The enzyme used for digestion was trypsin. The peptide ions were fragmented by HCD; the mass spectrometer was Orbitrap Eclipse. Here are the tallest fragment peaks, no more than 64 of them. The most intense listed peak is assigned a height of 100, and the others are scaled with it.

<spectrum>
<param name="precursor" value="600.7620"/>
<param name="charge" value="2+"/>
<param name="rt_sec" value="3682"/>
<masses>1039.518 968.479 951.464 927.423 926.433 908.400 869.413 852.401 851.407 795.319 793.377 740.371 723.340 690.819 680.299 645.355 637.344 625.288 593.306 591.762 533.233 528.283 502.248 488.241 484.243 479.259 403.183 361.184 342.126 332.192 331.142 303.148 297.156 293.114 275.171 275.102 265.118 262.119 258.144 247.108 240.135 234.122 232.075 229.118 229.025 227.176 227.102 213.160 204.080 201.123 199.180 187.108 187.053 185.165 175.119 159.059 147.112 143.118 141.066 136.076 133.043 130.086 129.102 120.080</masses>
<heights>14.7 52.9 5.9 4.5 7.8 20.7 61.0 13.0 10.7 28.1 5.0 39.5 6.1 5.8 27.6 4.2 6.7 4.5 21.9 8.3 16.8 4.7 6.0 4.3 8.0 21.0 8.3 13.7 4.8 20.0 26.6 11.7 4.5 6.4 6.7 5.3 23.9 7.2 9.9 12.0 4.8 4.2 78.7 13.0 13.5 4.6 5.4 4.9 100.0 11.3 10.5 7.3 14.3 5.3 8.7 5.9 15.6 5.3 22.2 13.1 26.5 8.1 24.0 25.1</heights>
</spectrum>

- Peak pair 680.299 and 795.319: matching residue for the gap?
  The gap amounts to 115.020; the matching residue is aspartate (D) at residue mass 115.027.

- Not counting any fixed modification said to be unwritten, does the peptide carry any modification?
  No modification to report.

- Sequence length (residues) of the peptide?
  Residues: 10.

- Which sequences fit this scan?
  EYLDFGDGER
How sure: 99%

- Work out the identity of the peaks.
  imm. F at 120.080, imm. Y at 136.076, y1 at 175.119, a2 at 265.118, b2-H2O at 275.102, b2 at 293.114, y3 at 361.184, y5 at 533.233, prec-H2O++ at 591.762, y6 at 680.299, y7 at 795.319, y8 at 908.400

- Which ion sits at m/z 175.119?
  The peak at m/z 175.119 is assigned to y1, which represents the last residue (R), charge 1+.